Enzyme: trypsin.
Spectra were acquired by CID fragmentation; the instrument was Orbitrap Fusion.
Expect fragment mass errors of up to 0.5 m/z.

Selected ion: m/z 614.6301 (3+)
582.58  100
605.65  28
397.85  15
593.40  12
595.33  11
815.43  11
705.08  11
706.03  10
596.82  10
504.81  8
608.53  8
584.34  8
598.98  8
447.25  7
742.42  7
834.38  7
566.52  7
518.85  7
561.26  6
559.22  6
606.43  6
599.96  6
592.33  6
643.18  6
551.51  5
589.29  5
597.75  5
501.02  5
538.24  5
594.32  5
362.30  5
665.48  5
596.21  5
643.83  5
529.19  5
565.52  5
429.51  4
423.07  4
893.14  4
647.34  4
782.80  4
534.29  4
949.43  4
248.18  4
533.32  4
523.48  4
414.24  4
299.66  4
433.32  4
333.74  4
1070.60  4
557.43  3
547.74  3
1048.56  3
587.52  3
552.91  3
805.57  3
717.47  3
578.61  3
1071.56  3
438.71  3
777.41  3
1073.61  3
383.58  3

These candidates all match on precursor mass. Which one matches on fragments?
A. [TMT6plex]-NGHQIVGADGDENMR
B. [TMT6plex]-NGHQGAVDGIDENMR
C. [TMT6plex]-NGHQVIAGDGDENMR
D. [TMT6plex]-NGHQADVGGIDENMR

[TMT6plex]-NGHQGAVDGIDENMR, listed as B.

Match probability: 99%
Fragment annotation:
* 397.85 = b6++
* 447.25 = b7++
* 504.81 = b8++
* 533.32 = b9++
* 538.24 = b3
* 608.53 = prec-H2O+++
* 949.43 = y8